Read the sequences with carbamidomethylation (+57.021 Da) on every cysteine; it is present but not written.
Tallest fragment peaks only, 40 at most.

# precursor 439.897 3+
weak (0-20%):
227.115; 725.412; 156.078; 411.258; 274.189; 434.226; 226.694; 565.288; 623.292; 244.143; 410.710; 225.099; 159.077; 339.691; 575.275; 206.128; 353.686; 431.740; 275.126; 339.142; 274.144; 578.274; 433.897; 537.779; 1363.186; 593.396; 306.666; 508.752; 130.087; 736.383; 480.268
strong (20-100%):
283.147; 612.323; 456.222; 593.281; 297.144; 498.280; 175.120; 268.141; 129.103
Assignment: SRPDHLNSHVR (near certain, 99%)
Modified residues: none
Chemical formula: C54H88N22O17
Backbone bonds with an ion: 8 of 10
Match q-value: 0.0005
From protein: Myc-associated zinc finger protein (MAZ, P56270)
Protein positions: 347-357
Precursor neutral mass: 1316.669 Da
Annotation: {"175.120": "y1", "274.189": "y2", "206.128": "y3++", "498.280": "y4", "612.323": "y5", "306.666": "y5++", "725.412": "y6", "431.740": "y7++", "537.779": "y9++", "244.143": "b2", "456.222": "b4", "593.281": "b5", "297.144": "b5++", "353.686": "b6++", "410.710": "b7++", "480.268": "y4-H2O", "227.115": "b2-NH3", "575.275": "b5-H2O", "565.288": "a5", "433.897": "prec-H2O+++", "434.226": "prec-NH3+++", "225.099": "int SH", "339.142": "int NSH"}

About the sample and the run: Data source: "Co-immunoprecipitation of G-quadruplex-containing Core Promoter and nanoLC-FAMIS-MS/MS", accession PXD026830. The sample analysed here came from Homo sapiens. Sample conditions: strain: HEK293T; material: nuclear extract; extract: pull-down with biotinylated G4-containing core promoter DNA; treatment: vehicle (DMSO). For digestion, trypsin was used. Fragment spectra were generated by HCD and measured on Orbitrap Exploris 480.